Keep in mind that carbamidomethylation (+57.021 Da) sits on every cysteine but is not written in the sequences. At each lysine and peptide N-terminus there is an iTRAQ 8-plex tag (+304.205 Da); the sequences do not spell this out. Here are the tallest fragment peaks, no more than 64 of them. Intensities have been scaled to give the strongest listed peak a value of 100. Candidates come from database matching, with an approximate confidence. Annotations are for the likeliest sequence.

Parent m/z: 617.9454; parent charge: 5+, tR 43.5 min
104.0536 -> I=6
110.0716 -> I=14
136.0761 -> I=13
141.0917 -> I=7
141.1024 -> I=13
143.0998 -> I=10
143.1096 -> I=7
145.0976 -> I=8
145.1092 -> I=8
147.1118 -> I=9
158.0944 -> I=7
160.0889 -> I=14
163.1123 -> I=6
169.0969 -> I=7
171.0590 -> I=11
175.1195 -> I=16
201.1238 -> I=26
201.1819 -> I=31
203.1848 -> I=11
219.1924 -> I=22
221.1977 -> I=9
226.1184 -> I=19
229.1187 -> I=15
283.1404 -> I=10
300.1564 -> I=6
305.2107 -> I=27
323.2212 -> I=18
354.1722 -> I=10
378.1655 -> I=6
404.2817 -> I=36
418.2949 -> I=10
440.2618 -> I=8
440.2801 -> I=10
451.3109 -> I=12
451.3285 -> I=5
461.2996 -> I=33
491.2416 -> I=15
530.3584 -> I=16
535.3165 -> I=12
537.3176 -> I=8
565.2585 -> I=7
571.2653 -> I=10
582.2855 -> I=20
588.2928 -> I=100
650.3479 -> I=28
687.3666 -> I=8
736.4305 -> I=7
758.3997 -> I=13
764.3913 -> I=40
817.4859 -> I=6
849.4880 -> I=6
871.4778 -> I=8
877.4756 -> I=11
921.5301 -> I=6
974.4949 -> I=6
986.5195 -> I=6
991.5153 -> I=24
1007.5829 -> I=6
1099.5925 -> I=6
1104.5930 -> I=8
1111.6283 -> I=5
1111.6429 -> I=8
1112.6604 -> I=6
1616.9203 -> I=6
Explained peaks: 588.29: y(5) | 764.39: b(4) | 404.28: b(1) | 650.35: b(3) | 305.21: intact tag | 201.12: internal ID-28 | 991.52: b(6) | 582.29: internal PQQID | 226.12: internal PQ | 175.12: y(1) | 530.36: internal PK | 491.24: y(4) | 229.12: internal ID | 758.40: y(7) | 141.10: internal PA-28 | 535.32: b(2) | 877.48: b(5) | 571.27: y(5)-17 | 283.14: internal PAN | 687.37: y(6) | 1104.59: b(7) | 871.48: y(8) | 169.10: internal PA | 158.09: y(1)-17 | 986.52: y(9) | 104.05: M immonium | 974.49: b(6)-17 | 1099.59: y(10) | 817.49: b(9)^2 | 1616.92: b(9)-17 | 300.16: internal DIA | 921.53: b(11)-17^2
Call: VMDNLNLPKPQQIDIAVPANMR (high, 99%)
Molecular formula: C121[13C]14H229N37[15N]2O38S2
Calculated mass: 3084.7038 Da
Precursor mass error: -4.3 ppm
Backbone bonds with an ion: 16 of 21
From protein: Persulfide dioxygenase ETHE1, mitochondrial (Ethe1, Q9DCM0)
Position in protein: 225-246
Order not shown by the fragments: P8-K9, P10-Q12, A19-M21

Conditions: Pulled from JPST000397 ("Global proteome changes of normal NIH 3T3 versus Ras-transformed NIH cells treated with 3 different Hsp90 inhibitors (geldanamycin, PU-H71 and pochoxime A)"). The sample analysed here came from Mus musculus. Conditions of this sample: material: cultured fibroblast cells; time: 24 h treatment; medium: DMEM with 10% fetal bovine serum; mixed in run: normal NIH-3T3 and Ras-transformed NIH-3T3 cells treated with vehicle (DMSO), geldanamycin, PU-H71 or pochoxime A. Proteins were cut into peptides with trypsin. Acquisition instrument: TripleTOF 5600.